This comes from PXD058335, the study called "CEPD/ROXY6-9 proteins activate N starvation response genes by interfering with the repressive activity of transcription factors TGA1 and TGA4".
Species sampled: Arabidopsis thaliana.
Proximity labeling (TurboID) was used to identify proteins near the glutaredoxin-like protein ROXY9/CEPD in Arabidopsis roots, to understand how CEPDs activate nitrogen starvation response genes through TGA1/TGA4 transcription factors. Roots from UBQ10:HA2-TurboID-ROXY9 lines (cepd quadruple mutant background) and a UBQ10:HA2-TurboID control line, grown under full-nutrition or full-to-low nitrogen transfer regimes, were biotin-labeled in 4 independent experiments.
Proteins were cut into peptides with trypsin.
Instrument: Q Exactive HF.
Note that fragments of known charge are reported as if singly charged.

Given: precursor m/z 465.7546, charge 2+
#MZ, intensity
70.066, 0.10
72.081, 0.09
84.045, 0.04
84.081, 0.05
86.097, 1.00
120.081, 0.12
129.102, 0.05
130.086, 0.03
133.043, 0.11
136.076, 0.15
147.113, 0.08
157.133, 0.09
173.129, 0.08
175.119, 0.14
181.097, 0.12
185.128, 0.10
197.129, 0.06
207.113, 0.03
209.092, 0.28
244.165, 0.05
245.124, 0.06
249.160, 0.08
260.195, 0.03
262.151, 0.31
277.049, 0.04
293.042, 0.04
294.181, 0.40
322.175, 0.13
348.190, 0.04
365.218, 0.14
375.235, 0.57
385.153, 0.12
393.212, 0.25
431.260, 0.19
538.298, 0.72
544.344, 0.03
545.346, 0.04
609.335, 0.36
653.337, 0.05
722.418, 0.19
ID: (pyro)-QPLAYISR
Assignment confidence: secure, 99%
Modifications: cyclisation to pyroglutamate on the N-terminus
Chemical formula: C43H67N11O12
Theoretical neutral mass: 929.4971 Da
Share of listed intensity explained: 79%
Cleavages seen: 6 of 7
Measured neutral mass: 929.495 Da
Peak annotations: {"86.097": "immonium L/I", "538.298": "y(4)", "375.235": "y(3)", "294.181": "a(3)", "609.335": "y(5)", "262.151": "y(2)", "209.092": "b(2)", "393.212": "b(4)", "722.418": "y(6)", "136.076": "immonium Y", "365.218": "a(4)", "175.119": "y(1)", "322.175": "b(3)", "181.097": "a(2)", "185.128": "int. LA", "70.066": "immonium P", "157.133": "int. LA-CO", "245.124": "y(2)-NH3", "348.190": "int. LAY", "84.045": "a(1)"}